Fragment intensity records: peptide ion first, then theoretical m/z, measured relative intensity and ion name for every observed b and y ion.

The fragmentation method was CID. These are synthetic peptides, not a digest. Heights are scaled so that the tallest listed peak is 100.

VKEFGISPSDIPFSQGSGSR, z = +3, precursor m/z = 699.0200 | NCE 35
mz=1504.7682 int=1 <b(14)>
mz=1421.6655 int=1 <y(14)>
mz=1417.7362 int=1 <b(13)>
mz=1334.6335 int=1 <y(13)>
mz=1237.5808 int=1 <y(12)>
mz=1173.6150 int=37 <b(11)>
mz=1150.5487 int=1 <y(11)>
mz=1060.5310 int=13 <b(10)>
mz=1035.5217 int=1 <y(10)>
mz=998.4922 int=1 <y(19)++>
mz=960.9705 int=1 <b(19)++>
mz=945.5040 int=1 <b(9)>
mz=934.4447 int=2 <y(18)++>
mz=922.4377 int=70 <y(9)>
mz=917.4545 int=1 <b(18)++>
mz=888.9438 int=2 <b(17)++>
mz=869.9234 int=2 <y(17)++>
mz=858.4720 int=1 <b(8)>
mz=845.4278 int=2 <b(16)++>
mz=825.3849 int=11 <y(8)>
mz=816.9171 int=7 <b(15)++>
mz=767.8784 int=1 <y(15)++>
mz=761.4192 int=8 <b(7)>
mz=752.8878 int=3 <b(14)++>
mz=711.3364 int=16 <y(14)++>
mz=709.3718 int=1 <b(13)++>
mz=678.3165 int=21 <y(7)>
mz=674.3872 int=22 <b(6)>
mz=667.8204 int=15 <y(13)++>
mz=635.8375 int=2 <b(12)++>
mz=591.2845 int=8 <y(6)>
mz=587.3112 int=23 <b(11)++>
mz=561.3031 int=1 <b(5)>
mz=530.7691 int=6 <b(10)++>
mz=518.2645 int=8 <y(10)++>
mz=504.2816 int=1 <b(4)>
mz=473.2556 int=1 <b(9)++>
mz=463.2259 int=20 <y(5)>
mz=461.7225 int=100 <y(9)++>
mz=413.1961 int=2 <y(8)++>
mz=406.2045 int=3 <y(4)>
mz=381.2133 int=1 <b(7)++>
mz=357.2133 int=1 <b(3)>
mz=339.6619 int=1 <y(7)++>
mz=319.1725 int=2 <y(3)>
mz=296.1459 int=1 <y(6)++>
mz=262.1510 int=1 <y(2)>
mz=232.1166 int=1 <y(5)++>
mz=228.1707 int=1 <b(2)>

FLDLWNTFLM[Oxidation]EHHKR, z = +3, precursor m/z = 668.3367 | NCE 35
mz=1426.6711 int=1 <b(11)>
mz=1328.6528 int=1 <y(10)>
mz=1214.6099 int=1 <y(9)>
mz=1150.5931 int=1 <b(9)>
mz=1113.5623 int=1 <y(8)>
mz=1037.5090 int=1 <b(8)>
mz=966.4938 int=1 <y(7)>
mz=928.4672 int=5 <y(14)++>
mz=890.4407 int=1 <b(7)>
mz=871.9252 int=100 <y(13)++>
mz=853.4097 int=1 <y(6)>
mz=850.8981 int=1 <b(13)++>
mz=814.4117 int=13 <y(12)++>
mz=789.3930 int=1 <b(6)>
mz=757.8697 int=36 <y(11)++>
mz=706.3743 int=1 <y(5)>
mz=675.3501 int=1 <b(5)>
mz=664.8300 int=1 <y(10)++>
mz=607.8086 int=3 <y(9)++>
mz=577.3317 int=5 <y(4)>
mz=557.2847 int=4 <y(8)++>
mz=489.2708 int=4 <b(4)>
mz=483.7505 int=1 <y(7)++>
mz=440.2728 int=1 <y(3)>
mz=427.2085 int=1 <y(6)++>
mz=376.1867 int=9 <b(3)>
mz=353.6908 int=1 <y(5)++>
mz=303.2139 int=1 <y(2)>
mz=289.1695 int=1 <y(4)++>
mz=261.1598 int=5 <b(2)>

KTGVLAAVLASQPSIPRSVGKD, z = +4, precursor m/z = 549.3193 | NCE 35
mz=1236.7311 int=1 <b(13)>
mz=1183.6429 int=1 <y(11)>
mz=1139.6783 int=1 <b(12)>
mz=1055.5844 int=1 <y(10)>
mz=1033.5839 int=1 <y(21)++>
mz=1011.6197 int=1 <b(11)>
mz=967.0651 int=1 <b(20)++>
mz=958.5316 int=1 <y(9)>
mz=954.5493 int=1 <y(19)++>
mz=938.5544 int=1 <b(19)++>
mz=924.5877 int=4 <b(10)>
mz=905.0151 int=1 <y(18)++>
mz=871.4996 int=1 <y(8)>
mz=853.5505 int=11 <b(9)>
mz=848.4730 int=1 <y(17)++>
mz=845.5042 int=1 <b(17)++>
mz=812.9545 int=2 <y(16)++>
mz=777.4359 int=6 <y(15)++>
mz=767.4536 int=1 <b(16)++>
mz=758.4155 int=5 <y(7)>
mz=740.4665 int=43 <b(8)>
mz=727.9017 int=76 <y(14)++>
mz=718.9272 int=27 <b(15)++>
mz=689.3917 int=4 <y(21)+++>
mz=687.7441 int=3 <b(21)+++>
mz=671.3597 int=98 <y(13)++>
mz=662.3852 int=20 <b(14)++>
mz=661.3628 int=1 <y(6)>
mz=655.7091 int=1 <y(20)+++>
mz=645.0458 int=1 <b(20)+++>
mz=641.3981 int=33 <b(7)>
mz=636.7020 int=100 <y(19)+++>
mz=635.8411 int=94 <y(12)++>
mz=618.8691 int=3 <b(13)++>
mz=603.6791 int=1 <y(18)+++>
mz=593.0159 int=18 <b(18)+++>
mz=592.3251 int=17 <y(11)++>
mz=542.3054 int=1 <y(16)+++>
mz=505.2617 int=3 <y(5)>
mz=499.3239 int=8 <b(5)>
mz=462.7975 int=10 <b(10)++>
mz=447.9089 int=10 <y(13)+++>
mz=418.2296 int=4 <y(4)>
mz=386.2398 int=7 <b(4)>
mz=352.5330 int=3 <y(10)+++>
mz=319.1612 int=1 <y(3)>
mz=291.1714 int=1 <y(8)+++>
mz=287.1714 int=1 <b(3)>
mz=285.6841 int=1 <b(6)++>
mz=262.1397 int=1 <y(2)>
mz=253.4767 int=1 <y(7)+++>
mz=253.1345 int=1 <y(5)++>
mz=250.1656 int=1 <b(5)++>
mz=230.1499 int=1 <b(2)>
mz=221.1258 int=1 <y(6)+++>
mz=209.6185 int=1 <y(4)++>
mz=160.0842 int=1 <y(3)++>

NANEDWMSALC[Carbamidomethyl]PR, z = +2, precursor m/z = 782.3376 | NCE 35
mz=1449.6250 int=1 <y(12)>
mz=1389.5562 int=1 <b(12)>
mz=1378.5879 int=7 <y(11)>
mz=1292.5034 int=39 <b(11)>
mz=1264.5449 int=14 <y(10)>
mz=1135.5023 int=29 <y(9)>
mz=1132.4728 int=56 <b(10)>
mz=1020.4753 int=30 <y(8)>
mz=1019.3887 int=12 <b(9)>
mz=948.3516 int=11 <b(8)>
mz=861.3196 int=23 <b(7)>
mz=834.3961 int=51 <y(7)>
mz=730.2791 int=26 <b(6)>
mz=725.3161 int=3 <y(12)++>
mz=703.3556 int=73 <y(6)>
mz=689.7975 int=17 <y(11)++>
mz=632.7761 int=1 <y(10)++>
mz=616.3235 int=31 <y(5)>
mz=568.2548 int=1 <y(9)++>
mz=545.2864 int=37 <y(4)>
mz=544.1998 int=9 <b(5)>
mz=432.2024 int=100 <y(3)>
mz=429.1729 int=8 <b(4)>
mz=417.7017 int=1 <y(7)++>
mz=300.1302 int=2 <b(3)>
mz=272.1717 int=28 <y(2)>

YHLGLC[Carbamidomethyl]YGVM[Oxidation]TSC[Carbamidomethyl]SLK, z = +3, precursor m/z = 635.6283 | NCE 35
mz=1434.6426 int=1 <y(12)>
mz=1210.5383 int=3 <b(10)>
mz=1161.5278 int=3 <y(10)>
mz=1063.5029 int=21 <b(9)>
mz=998.4645 int=13 <y(9)>
mz=964.4346 int=29 <b(8)>
mz=941.4431 int=10 <y(8)>
mz=907.4131 int=17 <b(7)>
mz=879.8860 int=33 <b(15)++>
mz=871.4072 int=10 <y(15)++>
mz=842.3746 int=100 <y(7)>
mz=823.3440 int=46 <b(14)++>
mz=802.8777 int=6 <y(14)++>
mz=779.8280 int=4 <b(13)++>
mz=746.3356 int=4 <y(13)++>
mz=744.3497 int=20 <b(6)>
mz=717.8250 int=4 <y(12)++>
mz=699.8127 int=12 <b(12)++>
mz=695.3392 int=50 <y(6)>
mz=661.2829 int=8 <y(11)++>
mz=656.2966 int=14 <b(11)++>
mz=605.7728 int=66 <b(10)++>
mz=594.2916 int=28 <y(5)>
mz=584.3191 int=14 <b(5)>
mz=581.2676 int=23 <y(10)++>
mz=532.2551 int=80 <b(9)++>
mz=507.2596 int=13 <y(4)>
mz=499.7359 int=13 <y(9)++>
mz=482.7209 int=26 <b(8)++>
mz=471.2350 int=22 <b(4)>
mz=471.2252 int=22 <y(8)++>
mz=454.2102 int=7 <b(7)++>
mz=421.6910 int=27 <y(7)++>
mz=414.2136 int=7 <b(3)>
mz=372.6785 int=7 <b(6)++>
mz=348.1733 int=4 <y(6)++>
mz=347.2289 int=5 <y(3)>
mz=301.1295 int=7 <b(2)>
mz=260.1969 int=3 <y(2)>
mz=254.1334 int=1 <y(4)++>
mz=236.1212 int=1 <b(4)++>
mz=207.6104 int=1 <b(3)++>

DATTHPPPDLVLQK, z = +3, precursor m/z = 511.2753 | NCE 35
mz=1257.6473 int=1 <b(12)>
mz=1144.5634 int=1 <b(11)>
mz=1045.4949 int=1 <b(10)>
mz=1006.5931 int=3 <y(9)>
mz=932.4108 int=1 <b(9)>
mz=909.5404 int=1 <y(8)>
mz=817.3839 int=30 <b(8)>
mz=812.4876 int=6 <y(7)>
mz=720.3311 int=5 <b(7)>
mz=715.4349 int=15 <y(6)>
mz=708.8959 int=3 <y(13)++>
mz=693.3566 int=8 <b(13)++>
mz=673.3774 int=100 <y(12)++>
mz=629.3273 int=3 <b(12)++>
mz=623.2784 int=38 <b(6)>
mz=622.8535 int=38 <y(11)++>
mz=600.4079 int=11 <y(5)>
mz=572.7853 int=11 <b(11)++>
mz=572.3297 int=11 <y(10)++>
mz=526.2256 int=7 <b(5)>
mz=523.2511 int=4 <b(10)++>
mz=503.8002 int=94 <y(9)++>
mz=487.3239 int=19 <y(4)>
mz=466.7090 int=14 <b(9)++>
mz=455.2738 int=7 <y(8)++>
mz=409.1956 int=59 <b(8)++>
mz=406.7475 int=8 <y(7)++>
mz=389.1667 int=5 <b(4)>
mz=388.2554 int=18 <y(3)>
mz=360.6692 int=3 <b(7)++>
mz=358.2211 int=9 <y(6)++>
mz=312.1428 int=1 <b(6)++>
mz=300.7076 int=3 <y(5)++>
mz=288.1190 int=4 <b(3)>
mz=275.1714 int=3 <y(2)>
mz=263.6164 int=1 <b(5)++>
mz=244.1656 int=3 <y(4)++>
mz=187.0713 int=15 <b(2)>
mz=147.1128 int=1 <y(1)>

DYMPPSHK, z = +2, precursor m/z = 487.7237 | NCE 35
mz=828.3345 int=3 <b(7)>
mz=696.3497 int=27 <y(6)>
mz=691.2756 int=1 <b(6)>
mz=604.2435 int=1 <b(5)>
mz=565.3093 int=100 <y(5)>
mz=507.1908 int=1 <b(4)>
mz=468.2565 int=4 <y(4)>
mz=430.2102 int=7 <y(7)++>
mz=410.1380 int=15 <b(3)>
mz=371.2037 int=1 <y(3)>
mz=348.6785 int=13 <y(6)++>
mz=284.1717 int=1 <y(2)>
mz=283.1583 int=3 <y(5)++>
mz=279.0975 int=43 <b(2)>
mz=147.1128 int=1 <y(1)>

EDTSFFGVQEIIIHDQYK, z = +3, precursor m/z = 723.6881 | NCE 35
mz=1479.7366 int=1 <b(13)>
mz=1442.7638 int=1 <y(12)>
mz=1366.6525 int=1 <b(12)>
mz=1286.6740 int=1 <y(10)>
mz=1253.5685 int=1 <b(11)>
mz=1158.6154 int=1 <y(9)>
mz=1140.4844 int=1 <b(10)>
mz=1029.5728 int=2 <y(8)>
mz=1020.5073 int=1 <y(17)++>
mz=1011.4418 int=1 <b(9)>
mz=962.9938 int=12 <y(16)++>
mz=930.4442 int=1 <b(16)++>
mz=916.4887 int=4 <y(7)>
mz=912.4700 int=15 <y(15)++>
mz=883.3832 int=1 <b(8)>
mz=868.9540 int=36 <y(14)++>
mz=866.4149 int=1 <b(15)++>
mz=803.4046 int=4 <y(6)>
mz=795.4197 int=100 <y(13)++>
mz=784.3148 int=1 <b(7)>
mz=727.2933 int=1 <b(6)>
mz=693.3748 int=3 <y(11)++>
mz=690.3206 int=3 <y(5)>
mz=643.8406 int=5 <y(10)++>
mz=580.2249 int=2 <b(5)>
mz=579.8113 int=2 <y(9)++>
mz=553.2617 int=3 <y(4)>
mz=515.2900 int=1 <y(8)++>
mz=458.7480 int=1 <y(7)++>
mz=438.2347 int=1 <y(3)>
mz=433.1565 int=1 <b(4)>
mz=402.2060 int=1 <y(6)++>
mz=346.1245 int=1 <b(3)>
mz=345.6639 int=1 <y(5)++>
mz=310.1761 int=1 <y(2)>
mz=277.1345 int=1 <y(4)++>
mz=245.0768 int=1 <b(2)>

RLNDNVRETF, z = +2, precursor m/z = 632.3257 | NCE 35
mz=1107.5430 int=5 <y(9)>
mz=1098.5651 int=1 <b(9)>
mz=997.5174 int=1 <b(8)>
mz=994.4589 int=4 <y(8)>
mz=880.4159 int=3 <y(7)>
mz=868.4748 int=1 <b(7)>
mz=765.3890 int=80 <y(6)>
mz=712.3737 int=10 <b(6)>
mz=651.3461 int=3 <y(5)>
mz=613.3052 int=7 <b(5)>
mz=554.2751 int=1 <y(9)++>
mz=552.2776 int=2 <y(4)>
mz=549.7861 int=8 <b(9)++>
mz=499.2623 int=100 <b(4)>
mz=497.7331 int=1 <y(8)++>
mz=434.7410 int=15 <b(7)++>
mz=396.1765 int=1 <y(3)>
mz=384.2354 int=4 <b(3)>
mz=383.1981 int=1 <y(6)++>
mz=326.1767 int=1 <y(5)++>
mz=307.1562 int=1 <b(5)++>
mz=270.1924 int=2 <b(2)>
mz=267.1339 int=2 <y(2)>

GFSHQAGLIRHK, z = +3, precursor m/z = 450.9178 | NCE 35
mz=1067.5745 int=1 <b(10)>
mz=922.5581 int=1 <y(8)>
mz=911.4734 int=1 <b(9)>
mz=798.3893 int=4 <b(8)>
mz=794.4995 int=2 <y(7)>
mz=723.4624 int=2 <y(6)>
mz=685.3052 int=4 <b(7)>
mz=666.4410 int=2 <y(5)>
mz=647.3624 int=1 <y(11)++>
mz=628.2838 int=3 <b(6)>
mz=602.8203 int=59 <b(11)++>
mz=573.8282 int=100 <y(10)++>
mz=557.2466 int=5 <b(5)>
mz=553.3569 int=8 <y(4)>
mz=534.2909 int=10 <b(10)++>
mz=530.3121 int=21 <y(9)++>
mz=461.7827 int=7 <y(8)++>
mz=456.2403 int=1 <b(9)++>
mz=440.2728 int=10 <y(3)>
mz=429.1881 int=7 <b(4)>
mz=397.7534 int=5 <y(7)++>
mz=362.2348 int=3 <y(6)++>
mz=343.1562 int=1 <b(7)++>
mz=333.7241 int=2 <y(5)++>
mz=314.6455 int=1 <b(6)++>
mz=292.1292 int=6 <b(3)>
mz=284.1717 int=2 <y(2)>
mz=279.1270 int=1 <b(5)++>
mz=277.1821 int=3 <y(4)++>
mz=215.0977 int=1 <b(4)++>
mz=205.0972 int=12 <b(2)>
mz=147.1128 int=3 <y(1)>

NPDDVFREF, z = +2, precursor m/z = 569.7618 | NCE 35
mz=1024.4734 int=1 <y(8)>
mz=973.4374 int=11 <b(8)>
mz=927.4207 int=19 <y(7)>
mz=844.3948 int=15 <b(7)>
mz=812.3937 int=35 <y(6)>
mz=697.3668 int=20 <y(5)>
mz=688.2937 int=6 <b(6)>
mz=598.2984 int=59 <y(4)>
mz=541.2253 int=19 <b(5)>
mz=512.7404 int=100 <y(8)++>
mz=464.2140 int=2 <y(7)++>
mz=451.2299 int=25 <y(3)>
mz=442.1569 int=12 <b(4)>
mz=422.7010 int=5 <b(7)++>
mz=406.7005 int=1 <y(6)++>
mz=349.1870 int=1 <y(5)++>
mz=327.1299 int=2 <b(3)>
mz=295.1288 int=3 <y(2)>
mz=212.1030 int=7 <b(2)>
mz=166.0863 int=4 <y(1)>

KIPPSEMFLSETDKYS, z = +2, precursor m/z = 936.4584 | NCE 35
mz=1743.8146 int=1 <y(15)>
mz=1630.7305 int=7 <y(14)>
mz=1603.8036 int=1 <b(14)>
mz=1533.6777 int=1 <y(13)>
mz=1475.7086 int=3 <b(13)>
mz=1436.6250 int=1 <y(12)>
mz=1360.6818 int=1 <b(12)>
mz=1349.5930 int=1 <y(11)>
mz=1259.6340 int=2 <b(11)>
mz=1220.5504 int=1 <y(10)>
mz=1130.5914 int=1 <b(10)>
mz=1089.5099 int=1 <y(9)>
mz=1043.5594 int=2 <b(9)>
mz=942.4415 int=1 <y(8)>
mz=883.9371 int=28 <b(15)++>
mz=872.4109 int=8 <y(15)++>
mz=829.3574 int=3 <y(7)>
mz=815.8689 int=100 <y(14)++>
mz=802.4055 int=5 <b(14)++>
mz=783.4069 int=2 <b(7)>
mz=767.3425 int=1 <y(13)++>
mz=742.3254 int=2 <y(6)>
mz=738.3580 int=1 <b(13)++>
mz=675.3001 int=1 <y(11)++>
mz=652.3665 int=1 <b(6)>
mz=630.3207 int=1 <b(11)++>
mz=613.2828 int=2 <y(5)>
mz=545.2586 int=1 <y(9)++>
mz=523.3239 int=1 <b(5)>
mz=522.2833 int=1 <b(9)++>
mz=512.2351 int=1 <y(4)>
mz=465.7413 int=1 <b(8)++>
mz=397.2082 int=1 <y(3)>
mz=339.2391 int=1 <b(3)>
mz=269.1132 int=1 <y(2)>

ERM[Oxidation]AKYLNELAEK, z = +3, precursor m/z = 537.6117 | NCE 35
mz=1335.6726 int=1 <b(11)>
mz=1264.6354 int=1 <b(10)>
mz=1151.5514 int=1 <b(9)>
mz=1107.6045 int=1 <y(9)>
mz=1022.5088 int=1 <b(8)>
mz=979.5095 int=27 <y(8)>
mz=908.4658 int=5 <b(7)>
mz=816.4462 int=51 <y(7)>
mz=795.3818 int=6 <b(6)>
mz=741.3927 int=3 <y(12)++>
mz=732.8612 int=60 <b(12)++>
mz=703.3621 int=100 <y(6)>
mz=668.3399 int=18 <b(11)++>
mz=663.3421 int=6 <y(11)++>
mz=632.3185 int=54 <b(5)>
mz=589.3192 int=26 <y(5)>
mz=576.2793 int=16 <b(9)++>
mz=554.3058 int=5 <y(9)++>
mz=511.7580 int=9 <b(8)++>
mz=504.2235 int=21 <b(4)>
mz=490.2584 int=17 <y(8)++>
mz=460.2766 int=29 <y(4)>
mz=454.7366 int=12 <b(7)++>
mz=408.7267 int=13 <y(7)++>
mz=398.1945 int=22 <b(6)++>
mz=352.1847 int=6 <y(6)++>
mz=347.1925 int=13 <y(3)>
mz=316.6629 int=2 <b(5)++>
mz=295.1632 int=1 <y(5)++>
mz=286.1510 int=4 <b(2)>
mz=276.1554 int=8 <y(2)>
mz=217.0968 int=1 <b(3)++>
mz=147.1128 int=1 <y(1)>

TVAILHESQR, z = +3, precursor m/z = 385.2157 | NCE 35
mz=882.4792 int=1 <y(7)>
mz=769.3951 int=2 <y(6)>
mz=656.3110 int=5 <y(5)>
mz=635.3875 int=1 <b(6)>
mz=519.2521 int=12 <y(4)>
mz=498.3286 int=1 <b(5)>
mz=490.2640 int=1 <b(9)++>
mz=477.2618 int=16 <y(8)++>
mz=441.7432 int=29 <y(7)++>
mz=426.2347 int=1 <b(8)++>
mz=390.2096 int=2 <y(3)>
mz=328.6592 int=11 <y(5)++>
mz=318.1974 int=2 <b(6)++>
mz=303.1775 int=1 <y(2)>
mz=272.1605 int=7 <b(3)>
mz=260.1297 int=1 <y(4)++>
mz=201.1234 int=100 <b(2)>
mz=175.1190 int=3 <y(1)>